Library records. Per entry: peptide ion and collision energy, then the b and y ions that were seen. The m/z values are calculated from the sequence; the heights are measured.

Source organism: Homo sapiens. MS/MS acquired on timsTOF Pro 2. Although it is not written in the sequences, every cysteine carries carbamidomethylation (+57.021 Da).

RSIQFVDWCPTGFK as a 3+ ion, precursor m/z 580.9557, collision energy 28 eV
• 357.224(120) "b3"
• 448.210(444) "y7^2"
• 452.250(313) "y4"
• 485.283(999) "b4"
• 516.767(444) "b8^2"
• 549.303(688) "y5"
• 555.258(614) "y9^2"
• 596.782(356) "b9^2"
• 632.352(643) "b5"
• 709.334(571) "y6"
• 731.420(290) "b6"
• 846.447(393) "b7"
• 895.413(420) "y7"
• 1010.440(205) "y8"
• 1032.526(290) "b8"
• 1109.508(167) "y9"
• 1192.557(205) "b9"

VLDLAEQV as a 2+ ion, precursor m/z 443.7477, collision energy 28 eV
• 246.145(208) "y2"
• 328.187(999) "b3"
• 375.187(244) "y3"
• 441.271(388) "b4"
• 446.225(496) "y4"
• 512.308(519) "b5"
• 559.309(436) "y5"
• 641.350(907) "b6"
• 769.409(260) "b7"

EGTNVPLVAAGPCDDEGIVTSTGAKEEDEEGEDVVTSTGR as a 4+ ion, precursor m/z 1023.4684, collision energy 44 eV
• 402.162(307) "b4"
• 420.220(340) "y4"
• 501.230(490) "b5"
• 521.268(455) "y5"
• 598.283(257) "b6"
• 620.336(999) "y6"
• 711.367(260) "b7"
• 719.405(227) "y7"
• 810.436(267) "b8"
• 881.473(367) "b9"
• 952.510(335) "b10"
• 954.427(335) "y18^2"
• 1004.951(302) "y19^2"
• 1009.531(25) "b11"
• 1020.496(347) "y10"
• 1048.467(320) "y20^2"
• 1098.991(227) "y21^2"
• 1148.525(255) "y22^2"
• 1149.538(345) "y11"
• 1266.615(242) "b13"
• 1298.099(262) "y25^2"

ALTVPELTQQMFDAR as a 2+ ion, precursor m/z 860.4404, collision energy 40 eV
• 286.176(999) "b3"
• 385.245(789) "b4"
• 508.251(485) "y4"
• 639.292(427) "y5"
• 767.350(514) "y6"
• 996.457(526) "y8"
• 1109.541(269) "y9"
• 1335.636(403) "y11"
• 1434.705(64) "y12"

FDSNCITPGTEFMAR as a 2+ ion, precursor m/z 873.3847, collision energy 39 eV
• 246.156(338) "y2"
• 263.103(708) "b2"
• 377.197(628) "y3"
• 464.178(502) "b4"
• 624.208(417) "b5"
• 653.308(750) "y5"
• 737.292(605) "b6"
• 754.355(718) "y6"
• 811.377(319) "y7"
• 838.340(263) "b7"
• 908.429(999) "y8"
• 935.393(356) "b8"
• 1009.477(666) "y9"
• 1122.561(839) "y10"
• 1282.592(417) "y11"

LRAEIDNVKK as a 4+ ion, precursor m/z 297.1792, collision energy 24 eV
• 270.192(105) "b2"
• 275.208(698) "y2"
• 374.276(999) "y3"
• 423.240(561) "y7^2"
• 488.319(666) "y4"
• 603.346(598) "y5"
• 716.430(493) "y6"

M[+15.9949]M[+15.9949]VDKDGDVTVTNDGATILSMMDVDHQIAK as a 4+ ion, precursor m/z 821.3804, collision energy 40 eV
• 295.078(521) "b2"
• 394.146(403) "b3"
• 462.676(999) "b8^2"
• 512.210(495) "b9^2"
• 562.734(614) "b10^2"
• 596.352(368) "y5"
• 637.797(819) "y11^2"
• 662.792(434) "b12^2"
• 694.339(736) "y12^2"
• 711.378(762) "y6"
• 750.881(837) "y13^2"
• 752.295(289) "b6"
• 801.405(561) "y14^2"
• 810.447(381) "y7"
• 836.923(701) "y15^2"
• 841.356(228) "b16^2"
• 922.948(626) "y17^2"
• 924.344(355) "b8"
• 925.474(276) "y8"
• 979.969(933) "y18^2"
• 1030.493(539) "y19^2"
• 1056.514(416) "y9"
• 1124.460(333) "b10"
• 1130.551(386) "y21^2"
• 1187.555(399) "y10"
• 1223.528(486) "b11"
• 1274.587(451) "y11"
• 1387.671(368) "y12"

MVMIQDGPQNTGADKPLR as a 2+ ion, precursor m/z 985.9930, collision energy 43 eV
• 231.116(999) "b2"
• 362.157(707) "b3"
• 513.351(907) "y4"
• 603.299(487) "b5"
• 718.326(743) "b6"
• 756.436(507) "y7"
• 1253.660(553) "y12"
• 1368.687(610) "y13"

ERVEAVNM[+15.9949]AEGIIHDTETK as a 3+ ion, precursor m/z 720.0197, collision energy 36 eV
• 286.151(637) "b2"
• 365.672(494) "y6^2"
• 422.214(428) "y7^2"
• 473.227(999) "b8^2"
• 478.251(466) "y4"
• 507.267(968) "y9^2"
• 508.745(376) "b9^2"
• 514.262(446) "b4"
• 585.299(484) "b5"
• 684.367(324) "b6"
• 714.861(299) "b13^2"
• 730.337(696) "y6"
• 783.391(348) "b14^2"
• 798.410(369) "b7"
• 843.421(432) "y7"
• 936.954(446) "y17^2"
• 1006.473(327) "b18^2"
• 1013.526(345) "y9"
• 1142.569(526) "y10"
• 1145.526(205) "b10"
• 1202.547(205) "b11"
• 1315.631(150) "b12"

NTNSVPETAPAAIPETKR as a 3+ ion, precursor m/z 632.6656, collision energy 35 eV
• 216.098(468) "b2"
• 404.262(185) "y3"
• 407.743(321) "y7^2"
• 417.173(84) "b4"
• 491.788(443) "y9^2"
• 516.241(300) "b5"
• 527.306(306) "y10^2"
• 533.304(166) "y4"
• 577.830(386) "y11^2"
• 630.357(766) "y5"
• 642.351(53) "y12^2"
• 690.878(999) "y13^2"
• 740.412(277) "y14^2"
• 743.441(258) "y6"
• 783.928(302) "y15^2"
• 814.478(527) "y7"
• 840.949(296) "y16^2"
• 843.384(78) "b8"
• 885.515(225) "y8"
• 914.421(243) "b9"
• 982.568(764) "y9"
• 1053.605(153) "y10"
• 1154.653(191) "y11"
• 1380.748(67) "y13"

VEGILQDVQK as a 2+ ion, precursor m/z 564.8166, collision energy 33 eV
• 286.140(544) "b3"
• 374.240(676) "y3"
• 399.224(761) "b4"
• 489.267(463) "y4"
• 512.308(536) "b5"
• 617.325(795) "y5"
• 730.409(999) "y6"
• 755.393(183) "b7"
• 843.493(808) "y7"
• 854.462(293) "b8"
• 900.515(625) "y8"
• 982.520(472) "b9"
• 1029.557(336) "y9"

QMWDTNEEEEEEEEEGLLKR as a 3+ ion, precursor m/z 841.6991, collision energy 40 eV
• 260.106(735) "b2"
• 303.214(735) "y2"
• 446.186(420) "b3"
• 551.791(761) "y9^2"
• 561.213(597) "b4"
• 586.404(610) "y5"
• 616.312(389) "y10^2"
• 662.260(467) "b5"
• 680.833(999) "y11^2"
• 715.446(311) "y6"
• 745.354(921) "y12^2"
• 809.876(779) "y13^2"
• 844.489(545) "y7"
• 905.346(143) "b7"
• 931.419(528) "y15^2"
• 973.531(510) "y8"
• 981.942(666) "y16^2"
• 1039.456(860) "y17^2"
• 1132.495(324) "y18^2"
• 1360.659(471) "y11"

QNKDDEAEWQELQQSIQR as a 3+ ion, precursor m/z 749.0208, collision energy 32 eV
• 303.178(204) "y2"
• 365.654(365) "b6^2"
• 401.172(383) "b7^2"
• 416.262(518) "y3"
• 436.751(282) "y7^2"
• 503.294(844) "y4"
• 565.302(81) "y9^2"
• 622.763(500) "b10^2"
• 631.352(999) "y5"
• 658.341(284) "y10^2"
• 687.284(271) "b11^2"
• 730.300(213) "b6"
• 743.826(392) "b12^2"
• 759.411(358) "y6"
• 801.337(148) "b7"
• 807.855(199) "b13^2"
• 871.884(293) "b14^2"
• 872.495(253) "y7"
• 915.400(381) "b15^2"
• 930.380(58) "b8"
• 1001.537(164) "y8"
• 1035.972(217) "b17^2"
• 1116.459(65) "b9"
• 1129.596(280) "y9"
• 1244.518(267) "b10"

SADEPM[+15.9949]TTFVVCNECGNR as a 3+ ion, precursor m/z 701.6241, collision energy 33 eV
• 375.153(946) "y6^2"
• 506.214(908) "y4"
• 749.299(643) "y6"
• 802.337(848) "y13^2"
• 850.863(999) "y14^2"
• 909.330(719) "y7"
• 996.398(659) "b9"
• 1008.399(484) "y8"